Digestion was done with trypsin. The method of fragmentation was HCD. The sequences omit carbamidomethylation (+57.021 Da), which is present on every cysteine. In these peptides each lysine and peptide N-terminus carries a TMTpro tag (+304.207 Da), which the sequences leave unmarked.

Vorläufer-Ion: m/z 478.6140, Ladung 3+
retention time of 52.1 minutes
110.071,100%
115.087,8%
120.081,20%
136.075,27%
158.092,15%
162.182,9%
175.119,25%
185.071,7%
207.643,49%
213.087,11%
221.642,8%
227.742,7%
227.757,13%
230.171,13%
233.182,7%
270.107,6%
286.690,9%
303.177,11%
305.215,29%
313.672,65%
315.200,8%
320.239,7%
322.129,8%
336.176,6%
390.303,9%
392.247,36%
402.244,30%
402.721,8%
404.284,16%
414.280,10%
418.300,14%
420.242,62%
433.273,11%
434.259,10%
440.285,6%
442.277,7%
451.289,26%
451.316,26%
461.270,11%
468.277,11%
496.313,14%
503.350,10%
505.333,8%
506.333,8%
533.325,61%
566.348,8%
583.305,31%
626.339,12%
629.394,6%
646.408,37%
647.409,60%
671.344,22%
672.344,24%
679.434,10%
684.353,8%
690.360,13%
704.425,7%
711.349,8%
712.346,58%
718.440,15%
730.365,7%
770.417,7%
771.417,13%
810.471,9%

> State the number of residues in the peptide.
11 amino acid residues.

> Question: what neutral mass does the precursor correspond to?
That works out to 1432.820 Da: (m/z − 1.00728) × 3.

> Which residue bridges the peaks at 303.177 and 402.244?
It works out to 99.067, which fits valine (V) (residue mass 99.068).

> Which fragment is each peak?
175.119 = y1, 303.177 = y3, 402.244 = y4, 420.242 = b1, 533.325 = b2, 646.408 = b3, 158.092 = y1-NH3, 671.344 = y7-H2O, 336.176 = y7-H2O++, 770.417 = y8-H2O, 392.247 = a1, 505.333 = a2, 305.215 = tag ion

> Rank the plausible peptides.
DILVATDVAGR (very high, 98%)

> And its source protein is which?
Probable ATP-dependent RNA helicase DDX23 (DDX23, Q9BUQ8), residues 716 to 726.

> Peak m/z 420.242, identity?
The peak at m/z 420.242 is assigned to b1, which represents the first residue (D), charge 1+.

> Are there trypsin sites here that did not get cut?
The peptide contains none.